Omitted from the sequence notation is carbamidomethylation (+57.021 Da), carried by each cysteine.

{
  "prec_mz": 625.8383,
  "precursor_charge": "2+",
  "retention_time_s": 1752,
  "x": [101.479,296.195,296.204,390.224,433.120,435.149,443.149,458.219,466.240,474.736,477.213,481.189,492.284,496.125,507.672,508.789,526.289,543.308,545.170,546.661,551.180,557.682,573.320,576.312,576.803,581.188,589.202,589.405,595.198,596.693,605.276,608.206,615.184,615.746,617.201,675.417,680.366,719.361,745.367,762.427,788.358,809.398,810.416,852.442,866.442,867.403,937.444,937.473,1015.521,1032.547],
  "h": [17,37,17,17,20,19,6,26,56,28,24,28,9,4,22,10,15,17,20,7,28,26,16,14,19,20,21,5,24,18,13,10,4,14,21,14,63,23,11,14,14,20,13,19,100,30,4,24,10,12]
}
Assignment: VTLAGETIYGAR
Confidence: 90%
Chemical formula: C55H91N15O18
Theoretical neutral mass: 1249.6667 Da
Precursor mass error: -3.7 ppm
Bonds covered: 5 of 11
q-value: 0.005
From protein: Uncharacterized RNA methyltransferase CC_1326 (CC_1326, Q9A8M7)
Location: 221-232
Taxon: Caulobacter vibrioides
Observed mass: 1249.662 Da
Fragment matches:
466.240: y4
680.366: y6
866.442: y8
937.473: y9
576.312: y11²⁺
1032.547: y10-H2O
296.195: b3-H2O

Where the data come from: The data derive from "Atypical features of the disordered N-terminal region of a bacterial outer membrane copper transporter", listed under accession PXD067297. This one is from Caulobacter vibrioides NA1000. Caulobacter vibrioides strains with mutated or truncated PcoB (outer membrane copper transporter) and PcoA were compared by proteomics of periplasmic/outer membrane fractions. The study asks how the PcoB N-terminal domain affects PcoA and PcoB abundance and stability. The sample: strain: NA1000; medium: PYE. Cleaved with trypsin. The data come from timsTOF Pro.